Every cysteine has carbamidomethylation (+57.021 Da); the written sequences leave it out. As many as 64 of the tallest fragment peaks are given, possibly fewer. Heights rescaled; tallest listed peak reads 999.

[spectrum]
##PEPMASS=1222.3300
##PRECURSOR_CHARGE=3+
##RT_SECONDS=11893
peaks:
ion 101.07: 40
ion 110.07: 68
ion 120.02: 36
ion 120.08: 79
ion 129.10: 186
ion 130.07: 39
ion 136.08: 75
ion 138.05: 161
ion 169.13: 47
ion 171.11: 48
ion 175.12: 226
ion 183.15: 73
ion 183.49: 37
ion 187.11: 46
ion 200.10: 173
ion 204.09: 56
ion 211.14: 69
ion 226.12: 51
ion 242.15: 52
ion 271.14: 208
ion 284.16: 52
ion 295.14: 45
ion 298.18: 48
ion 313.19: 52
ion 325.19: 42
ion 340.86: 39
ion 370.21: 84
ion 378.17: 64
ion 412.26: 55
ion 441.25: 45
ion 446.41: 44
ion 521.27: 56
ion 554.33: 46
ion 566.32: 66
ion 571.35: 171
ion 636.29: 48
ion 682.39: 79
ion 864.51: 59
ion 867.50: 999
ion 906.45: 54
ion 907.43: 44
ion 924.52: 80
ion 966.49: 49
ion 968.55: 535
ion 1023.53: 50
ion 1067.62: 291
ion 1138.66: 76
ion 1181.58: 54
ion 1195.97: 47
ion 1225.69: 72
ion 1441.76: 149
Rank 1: AQAVLQAVTAVQTANTPLSGTTVSESAVTPAQSPVLR with an M+1 precursor, 90%
PTMs: none; Formula: C157H267N45O55; Share of listed intensity explained: 68%; Cleavages seen: 12 of 36; Source protein: Polypyrimidine tract-binding protein 2 (PTBP2, Q9UKA9); Protein positions: 146-182; Organism: Homo sapiens
Ions assigned:
101.07  imm. Q
171.11  internal AV
175.12  y1
183.15  internal PL-CO
187.11  internal VS
200.10  b2
211.14  internal PL
242.15  internal LQ
271.14  b3
284.16  internal SPV
298.18  internal PLS
313.19  internal LQA
370.21  b4
412.26  internal QAVL
554.33  y5-NH3
571.35  y5
682.39  b7
867.50  y8
968.55  y9
1067.62  y10
1138.66  y11
1225.69  y12
1441.76  y14

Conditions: This one is from Homo sapiens. Recorded for this sample: material: fibroblast cells; treatment: interleukin 1-beta; extract: nuclear protein fraction; method: data-dependent LC-MS/MS, Q Exactive, label-free. Digest: trypsin. Fragmentation | HCD.